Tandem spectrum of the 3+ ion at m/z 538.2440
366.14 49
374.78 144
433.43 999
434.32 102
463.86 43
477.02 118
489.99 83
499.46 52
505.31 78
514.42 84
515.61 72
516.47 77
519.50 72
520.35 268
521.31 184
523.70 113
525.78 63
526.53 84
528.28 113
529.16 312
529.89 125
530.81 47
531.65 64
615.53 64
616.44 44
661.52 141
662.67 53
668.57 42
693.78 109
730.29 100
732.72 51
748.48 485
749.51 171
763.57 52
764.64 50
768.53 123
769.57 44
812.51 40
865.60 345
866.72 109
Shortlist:
  HFDNFSPPDFYAR (very likely, 90%)
Calculated mass: 1611.7106 Da
Precursor error: -0.3 ppm
Matched intensity: 63%
Bonds covered: 5 of 12
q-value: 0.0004
Measured neutral mass: 1611.710 Da
Order not shown by the fragments: H1-N4, P8-D9, F10-R13
Peak labels:
366.14 49 ?
374.78 144 b6^2
433.43 999 y7^2
434.32 102 ?
463.86 43 ?
477.02 118 y8^2
489.99 83 ?
499.46 52 ?
505.31 78 ?
514.42 84 b4
515.61 72 ?
516.47 77 ?
519.50 72 ?
520.35 268 b9-18^2
521.31 184 ?
523.70 113 ?
525.78 63 ?
526.53 84 ?
528.28 113 ?
529.16 312 b9^2
529.89 125 ?
530.81 47 ?
531.65 64 ?
615.53 64 ?
616.44 44 ?
661.52 141 b5
662.67 53 b5 iso1
668.57 42 ?
693.78 109 ?
730.29 100 ?
732.72 51 ?
748.48 485 b6
749.51 171 b6 iso1
763.57 52 ?
764.64 50 ?
768.53 123 y6
769.57 44 y6 iso1
812.51 40 ?
865.60 345 y7
866.72 109 y7 iso1

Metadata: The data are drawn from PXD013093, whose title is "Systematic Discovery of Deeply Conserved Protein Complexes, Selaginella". The origin of the sample is Selaginella moellendorffii. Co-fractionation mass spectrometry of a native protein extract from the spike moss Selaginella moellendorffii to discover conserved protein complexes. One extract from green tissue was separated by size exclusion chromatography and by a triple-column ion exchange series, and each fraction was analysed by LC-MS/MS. Experimental condition: run type: fraction series; material: green tissue; extract: native protein extract, size exclusion chromatography; fraction: SEC fraction 03. The digesting enzyme was trypsin. Analysis was carried out on Orbitrap Fusion Lumos. Expect fragment mass errors of up to 0.5 m/z.